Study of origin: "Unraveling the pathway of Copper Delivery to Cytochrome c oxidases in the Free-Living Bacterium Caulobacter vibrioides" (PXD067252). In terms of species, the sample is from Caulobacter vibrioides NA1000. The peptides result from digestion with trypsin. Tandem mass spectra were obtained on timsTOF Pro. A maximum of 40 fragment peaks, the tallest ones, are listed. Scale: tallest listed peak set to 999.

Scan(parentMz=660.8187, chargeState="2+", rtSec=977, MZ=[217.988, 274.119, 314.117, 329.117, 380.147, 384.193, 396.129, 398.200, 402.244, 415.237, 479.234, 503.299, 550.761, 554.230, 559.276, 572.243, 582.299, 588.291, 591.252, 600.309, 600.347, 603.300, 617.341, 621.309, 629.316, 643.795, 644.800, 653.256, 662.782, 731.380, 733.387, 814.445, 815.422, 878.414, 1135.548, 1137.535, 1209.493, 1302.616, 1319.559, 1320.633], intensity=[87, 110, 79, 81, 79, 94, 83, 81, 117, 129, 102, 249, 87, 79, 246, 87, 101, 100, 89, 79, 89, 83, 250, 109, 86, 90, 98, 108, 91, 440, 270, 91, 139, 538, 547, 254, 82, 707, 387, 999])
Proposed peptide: GQSGLM(+15.99)NNTQVR
Conf.: 0.99
Monoisotopic mass: 1319.6252 Da | Mass error: -1.8 ppm | Bond coverage: 6 of 11 | Organism: Caulobacter vibrioides | Order not shown by the fragments: G1-Q2, S3-L5, Q10-R12
Annotation:
402.244	y3+
503.299	y4+
617.341	y5+
731.380	y6+
878.414	y7+
1135.548	y10+
600.309	y5-NH3+
559.276	y10-H2O++
572.243	b6-H2O+
1320.633	precursor+